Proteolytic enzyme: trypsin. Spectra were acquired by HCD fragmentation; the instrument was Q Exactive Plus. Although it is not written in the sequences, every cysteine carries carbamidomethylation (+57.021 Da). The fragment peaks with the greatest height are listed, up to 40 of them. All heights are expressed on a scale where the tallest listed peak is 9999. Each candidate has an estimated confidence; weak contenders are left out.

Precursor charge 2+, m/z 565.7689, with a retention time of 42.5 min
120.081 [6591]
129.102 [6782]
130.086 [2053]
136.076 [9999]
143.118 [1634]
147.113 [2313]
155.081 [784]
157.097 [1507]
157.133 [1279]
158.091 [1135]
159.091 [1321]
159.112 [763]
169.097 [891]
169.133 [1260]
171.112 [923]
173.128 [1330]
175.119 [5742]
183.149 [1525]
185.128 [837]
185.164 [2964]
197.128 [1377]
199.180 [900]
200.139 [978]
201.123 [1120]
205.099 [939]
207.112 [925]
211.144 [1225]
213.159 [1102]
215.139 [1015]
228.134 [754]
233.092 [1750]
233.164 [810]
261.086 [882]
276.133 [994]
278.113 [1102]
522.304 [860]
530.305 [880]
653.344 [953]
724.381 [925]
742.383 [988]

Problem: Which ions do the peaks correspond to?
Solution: 120.081 immonium F, 136.076 immonium Y, 158.091 y1-NH3, 175.119 y1, 261.086 b2-NH3, 278.113 b2, 522.304 y4, 653.344 y5, 724.381 y6

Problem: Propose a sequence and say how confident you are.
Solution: YNEAMTFVR (prob. 99%)